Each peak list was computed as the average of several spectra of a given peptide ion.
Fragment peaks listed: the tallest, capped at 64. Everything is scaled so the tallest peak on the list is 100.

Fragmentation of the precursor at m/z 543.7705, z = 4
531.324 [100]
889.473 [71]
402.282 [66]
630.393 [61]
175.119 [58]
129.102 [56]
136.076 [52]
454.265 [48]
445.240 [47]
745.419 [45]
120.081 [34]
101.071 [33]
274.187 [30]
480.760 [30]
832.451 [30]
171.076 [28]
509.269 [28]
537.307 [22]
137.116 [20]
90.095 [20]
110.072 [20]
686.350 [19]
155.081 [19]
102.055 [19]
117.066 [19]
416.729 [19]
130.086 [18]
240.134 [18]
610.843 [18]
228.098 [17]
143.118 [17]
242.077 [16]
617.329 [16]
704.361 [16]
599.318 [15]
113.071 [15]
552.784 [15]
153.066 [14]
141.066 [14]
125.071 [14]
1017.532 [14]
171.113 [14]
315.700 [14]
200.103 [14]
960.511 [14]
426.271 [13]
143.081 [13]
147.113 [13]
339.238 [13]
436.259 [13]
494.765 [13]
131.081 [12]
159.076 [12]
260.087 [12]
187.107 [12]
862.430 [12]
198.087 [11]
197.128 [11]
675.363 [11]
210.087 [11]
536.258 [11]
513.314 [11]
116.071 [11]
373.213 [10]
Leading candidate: VAMLSYSTGT[Carbamidomethyl]SGAGSDVEKVR, probability 99%
Molecular formula: C90H150N26O34S
Theoretical neutral mass: 2171.0528 Da
Matched intensity: 55%
Cleavages seen: 12 of 20
From protein: Phosphate acetyltransferase (pta, P0A9M8)
Location: 586-606
Organism: Escherichia coli
Interpreted peaks:
175.12  y1 +R
274.19  y2 +V
402.28  y3 +K
531.32  y4 +E
630.39  y5 +V
315.70  y5^2
745.42  y6 +D
373.21  y6^2
832.45  y7 +S
416.73  y7^2
889.47  y8 +G
445.24  y8^2
960.51  y9 +A
480.76  y9^2
1017.53  y10 +G
509.27  y10^2
552.78  y11^2 +S
171.11  b2 +VA
513.31  y4-18
143.12  a2
131.08  TG-28 internal
141.07  TG-18 internal
159.08  TG internal
242.08  GSD-18 internal
260.09  GSD internal
102.06  immonium E
136.08  immonium Y

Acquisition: The material is from Escherichia coli. Fragmentation was done with HCD.